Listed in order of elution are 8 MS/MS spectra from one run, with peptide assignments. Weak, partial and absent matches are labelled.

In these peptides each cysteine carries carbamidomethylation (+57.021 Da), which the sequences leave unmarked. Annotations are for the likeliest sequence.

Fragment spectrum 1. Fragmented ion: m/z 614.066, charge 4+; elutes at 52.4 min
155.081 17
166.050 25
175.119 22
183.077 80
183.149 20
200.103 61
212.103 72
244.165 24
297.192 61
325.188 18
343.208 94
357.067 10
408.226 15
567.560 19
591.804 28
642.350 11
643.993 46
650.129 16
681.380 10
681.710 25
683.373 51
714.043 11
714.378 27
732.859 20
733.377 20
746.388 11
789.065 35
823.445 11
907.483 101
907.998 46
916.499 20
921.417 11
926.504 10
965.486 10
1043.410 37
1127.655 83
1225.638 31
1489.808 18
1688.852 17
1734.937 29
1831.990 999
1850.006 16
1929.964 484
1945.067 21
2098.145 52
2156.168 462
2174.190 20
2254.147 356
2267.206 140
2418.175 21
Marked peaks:
175.119 → y1 +R
343.208 → y3 +PA
921.417 → y9
1688.852 → y16
1929.964 → y19 +PSG
965.486 → y19++
643.993 → y19+++
714.043 → y21+++ +PL
2254.147 → y23 +GG
200.103 → b2 +AQ
823.445 → y9-H3PO4
683.373 → y14-H3PO4++
1734.937 → y18-H3PO4
1831.990 → y19-H3PO4
916.499 → y19-H3PO4++
1945.067 → y20-H3PO4
2156.168 → y23-H3PO4
183.077 → b2-NH3
155.081 → int(GP)
212.103 → int(GGP)
325.188 → int(GGPL)
714.378 → y21+++ isotope
ID: AQGGPLPSGPKPFAARPTAAAS[+79.9663]PAR (confidence 0.85) or AQGGPLPSGPKPFAARPT[+79.9663]AAASPAR (confidence 0.05)
Elemental formula: C105H170N33O33P; Share of listed intensity explained: 76%; Measured neutral mass: 2452.235 Da

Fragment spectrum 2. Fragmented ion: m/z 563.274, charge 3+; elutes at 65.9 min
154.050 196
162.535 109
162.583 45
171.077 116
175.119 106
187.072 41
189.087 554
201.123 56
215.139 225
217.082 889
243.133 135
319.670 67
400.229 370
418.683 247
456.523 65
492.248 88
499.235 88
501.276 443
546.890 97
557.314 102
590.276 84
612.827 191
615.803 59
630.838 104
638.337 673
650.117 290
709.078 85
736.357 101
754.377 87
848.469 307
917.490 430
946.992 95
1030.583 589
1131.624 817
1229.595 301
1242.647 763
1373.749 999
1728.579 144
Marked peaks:
175.119 → y1 +R
400.229 → y3 +PQ
501.276 → y4 +T
638.337 → y5 +H
319.670 → y5++
848.469 → y7 +PI
1229.595 → y10 +TLS[+79.9663]
736.357 → y12++ +LE
217.082 → b2 +SE
917.490 → y8-H3PO4
499.235 → y8-H2O++
1030.583 → y9-H3PO4
1131.624 → y10-H3PO4
630.838 → y11-H3PO4++
1373.749 → y12-H3PO4
189.087 → a2
215.139 → int(TL)
243.133 → int(EL)
ID: SELETLS[+79.9663]PIHTPQR (confidence 0.99)
Elemental formula: C69H115N20O27P; Share of listed intensity explained: 71%; Measured neutral mass: 1686.800 Da

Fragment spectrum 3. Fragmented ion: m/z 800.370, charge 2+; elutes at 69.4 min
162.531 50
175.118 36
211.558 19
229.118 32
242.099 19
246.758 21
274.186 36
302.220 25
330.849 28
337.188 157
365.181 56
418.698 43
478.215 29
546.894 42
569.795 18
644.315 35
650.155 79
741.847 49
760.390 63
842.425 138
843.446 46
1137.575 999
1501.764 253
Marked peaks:
175.118 → y1 +R
644.315 → y5
842.425 → y7 +PT
1137.575 → y10 +PPT
365.181 → b4-H3PO4
ID: [-17.0265]-QVT[+79.9663]APPTPTHQGFR (confidence 0.90)
Elemental formula: C68H103N20O23P; Share of listed intensity explained: 56%; Measured neutral mass: 1598.725 Da

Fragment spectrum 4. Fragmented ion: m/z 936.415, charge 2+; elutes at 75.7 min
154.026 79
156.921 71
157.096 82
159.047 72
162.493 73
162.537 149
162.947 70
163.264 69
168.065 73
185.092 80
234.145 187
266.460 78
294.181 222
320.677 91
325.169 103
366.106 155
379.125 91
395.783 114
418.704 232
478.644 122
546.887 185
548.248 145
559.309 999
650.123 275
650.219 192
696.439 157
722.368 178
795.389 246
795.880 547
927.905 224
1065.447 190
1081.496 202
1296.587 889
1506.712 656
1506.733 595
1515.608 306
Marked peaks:
234.145 → y2 +SK
559.309 → y5 +PEV
722.368 → y6 +Y
1081.496 → y9 +QAC
1296.587 → y12 +SGA
1506.733 → y14 +PL
185.092 → b2 +SP
366.106 → b3 +T[+79.9663]
795.389 → y15-H3PO4++
157.096 → a2
927.905 → precursor-NH3++
ID: SPT[+79.9663]PLSGAQACYPEVSK (confidence 0.70) or S[+79.9663]PTPLSGAQACYPEVSK (confidence 0.15)
Measured neutral mass: 1870.815 Da

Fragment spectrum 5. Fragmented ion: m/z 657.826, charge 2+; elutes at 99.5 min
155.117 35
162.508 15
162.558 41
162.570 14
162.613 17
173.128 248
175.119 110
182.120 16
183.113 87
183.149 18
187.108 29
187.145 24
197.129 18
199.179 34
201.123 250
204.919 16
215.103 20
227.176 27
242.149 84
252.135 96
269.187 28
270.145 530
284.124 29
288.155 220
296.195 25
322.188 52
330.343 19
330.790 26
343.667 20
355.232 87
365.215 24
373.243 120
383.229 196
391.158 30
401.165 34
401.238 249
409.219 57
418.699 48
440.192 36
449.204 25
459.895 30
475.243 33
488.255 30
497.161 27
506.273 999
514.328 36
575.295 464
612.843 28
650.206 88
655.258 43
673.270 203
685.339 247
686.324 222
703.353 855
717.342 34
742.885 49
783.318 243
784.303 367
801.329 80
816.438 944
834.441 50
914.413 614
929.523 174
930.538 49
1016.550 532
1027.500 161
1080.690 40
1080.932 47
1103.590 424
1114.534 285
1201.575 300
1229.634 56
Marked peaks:
175.119 → y1 +R
322.188 → y2 +F
409.219 → y3 +S
506.273 → y4 +P
673.270 → y5 +S[+79.9663]
801.329 → y6 +Q
401.165 → y6++
914.413 → y7 +L
1027.500 → y8 +L
1114.534 → y9 +S
201.123 → b2 +IS
288.155 → b3 +S
401.238 → b4 +L
514.328 → b5 +L
575.295 → y5-H3PO4
655.258 → y5-H2O
703.353 → y6-H3PO4
783.318 → y6-H2O
784.303 → y6-NH3
816.438 → y7-H3PO4
929.523 → y8-H3PO4
1016.550 → y9-H3PO4
1103.590 → y10-H3PO4
183.113 → b2-H2O
270.145 → b3-H2O
383.229 → b4-H2O
173.128 → a2
373.243 → a4
199.179 → int(LL-CO)
227.176 → int(LL)
242.149 → int(LQ)
355.232 → int(LLQ)
ID: ISSLLQS[+79.9663]PSFR (confidence 0.99)
Elemental formula: C55H92N15O20P; Share of listed intensity explained: 82%; Measured neutral mass: 1313.637 Da

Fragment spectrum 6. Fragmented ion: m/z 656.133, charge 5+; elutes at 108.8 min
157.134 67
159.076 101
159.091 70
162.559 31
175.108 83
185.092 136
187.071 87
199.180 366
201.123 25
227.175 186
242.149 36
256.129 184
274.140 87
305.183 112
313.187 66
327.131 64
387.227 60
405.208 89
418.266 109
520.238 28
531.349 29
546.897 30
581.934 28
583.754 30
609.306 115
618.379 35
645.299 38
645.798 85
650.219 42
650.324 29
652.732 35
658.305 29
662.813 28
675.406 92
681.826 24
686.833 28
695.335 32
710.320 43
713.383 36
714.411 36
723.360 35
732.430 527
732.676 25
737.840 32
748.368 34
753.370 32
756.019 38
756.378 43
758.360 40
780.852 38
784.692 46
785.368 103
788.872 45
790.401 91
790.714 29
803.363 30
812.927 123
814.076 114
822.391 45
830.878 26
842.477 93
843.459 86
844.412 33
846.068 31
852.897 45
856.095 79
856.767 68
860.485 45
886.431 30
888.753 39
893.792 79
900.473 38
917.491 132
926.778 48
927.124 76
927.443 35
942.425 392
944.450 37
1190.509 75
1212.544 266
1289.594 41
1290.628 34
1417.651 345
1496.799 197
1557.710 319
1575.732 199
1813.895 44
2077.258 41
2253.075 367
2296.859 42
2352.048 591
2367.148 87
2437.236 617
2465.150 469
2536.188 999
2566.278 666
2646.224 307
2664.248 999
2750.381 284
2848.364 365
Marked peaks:
405.208 → y3 +TER
520.238 → y4 +D
942.425 → y8
2352.048 → y21
784.692 → y21+++
2465.150 → y22 +L
822.391 → y22+++
2536.188 → y23 +A
846.068 → y23+++
2664.248 → y24 +Q
888.753 → y24+++
2848.364 → y26 +AI
227.175 → b2 +LL
842.477 → b16++
748.368 → y14-H3PO4++
2566.278 → y24-H3PO4
2646.224 → y24-H2O
2750.381 → y26-H3PO4
199.180 → a2
652.732 → precursor-NH3^5
159.076 → int(SA)
185.092 → int(PS)
201.123 → int(LS)
242.149 → int(IQ)
256.129 → int(TTA-H2O)
274.140 → int(TTA)
313.187 → int(AIQ)
ID: LLTTAIQALSAARPEFIASRGS[+79.9663]PSTHDTER (confidence 0.65) or LLTTAIQALSAARPEFIAS[+79.9663]RGSPSTHDTER (confidence 0.20) or other (confidence 0.15)
Measured neutral mass: 3275.629 Da

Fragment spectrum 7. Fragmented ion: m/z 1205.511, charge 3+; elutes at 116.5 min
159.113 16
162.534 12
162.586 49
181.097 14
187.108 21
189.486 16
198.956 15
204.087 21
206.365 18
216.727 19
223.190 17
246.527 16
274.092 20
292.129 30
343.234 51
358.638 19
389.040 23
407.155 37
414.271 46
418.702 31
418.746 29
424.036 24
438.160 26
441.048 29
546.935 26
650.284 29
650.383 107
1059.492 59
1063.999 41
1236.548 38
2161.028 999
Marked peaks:
343.234 → y3 +PVK
414.271 → y4 +A
1059.492 → y10
2161.028 → y19
187.108 → b2 +SV
159.113 → a2
292.129 → int(YQ)
407.155 → int(YQD)
ID: SVYQDYDS[+79.9663]DSDVPEELKQDYVDEQTGDAPVK (confidence 0.20) or SVYQDYDSDS[+79.9663]DVPEELKQDYVDEQTGDAPVK (confidence 0.20) or SVY[+79.9663]QDYDSDSDVPEELKQDYVDEQTGDAPVK (confidence 0.10) or SVYQDY[+79.9663]DSDSDVPEELKQDYVDEQTGDAPVK (confidence 0.10) or other (confidence 0.40)
Measured neutral mass: 3613.511 Da

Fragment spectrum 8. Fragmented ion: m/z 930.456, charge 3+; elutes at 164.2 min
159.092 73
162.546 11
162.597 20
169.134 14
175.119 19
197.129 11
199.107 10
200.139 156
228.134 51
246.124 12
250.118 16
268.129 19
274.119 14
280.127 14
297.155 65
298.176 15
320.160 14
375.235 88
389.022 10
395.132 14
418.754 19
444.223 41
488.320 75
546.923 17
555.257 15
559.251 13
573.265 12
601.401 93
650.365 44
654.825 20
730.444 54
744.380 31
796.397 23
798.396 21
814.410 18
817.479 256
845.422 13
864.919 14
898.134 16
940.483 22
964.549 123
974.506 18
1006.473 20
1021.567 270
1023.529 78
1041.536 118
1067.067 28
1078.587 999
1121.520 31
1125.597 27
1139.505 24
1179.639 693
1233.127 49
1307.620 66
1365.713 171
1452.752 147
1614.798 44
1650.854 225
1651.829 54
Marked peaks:
175.119 → y1 +R
375.235 → y3 +SL
488.320 → y4 +L
601.401 → y5 +I
730.444 → y6 +E
817.479 → y7 +S
964.549 → y8 +F
1021.567 → y9 +G
1078.587 → y10 +G
1179.639 → y11 +T
1365.713 → y12 +W
1452.752 → y13 +S
1650.854 → y15 +PT
974.506 → y18++ +PVT
1067.067 → y20++ +GK
228.134 → b2 +NI
395.132 → b3 +S[+79.9663]
1139.505 → b10
297.155 → b3-H3PO4
444.223 → b4-H3PO4
559.251 → b5-H3PO4
940.483 → b9-H3PO4
1041.536 → b10-H3PO4
200.139 → a2
169.134 → int(PV-CO)
197.129 → int(PV)
199.107 → int(TP)
246.124 → int(SW-CO)
274.119 → int(SW)
298.176 → int(PVT)
573.265 → int(PTSWT)
159.092 → immonium W
ID: NIS[+79.9663]FDGKPVTPTSWTGGFSEILSLR (confidence 0.99)
Elemental formula: C123H190N31O41P; Share of listed intensity explained: 84%; Measured neutral mass: 2788.346 Da

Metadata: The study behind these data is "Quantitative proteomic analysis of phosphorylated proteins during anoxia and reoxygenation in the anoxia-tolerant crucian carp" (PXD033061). Organism: Carassius carassius. Recorded for this sample: material: brain; extract: phosphopeptides (TiO2 enrichment). Cleavage enzyme: trypsin. The mass spectrometer was Q Exactive.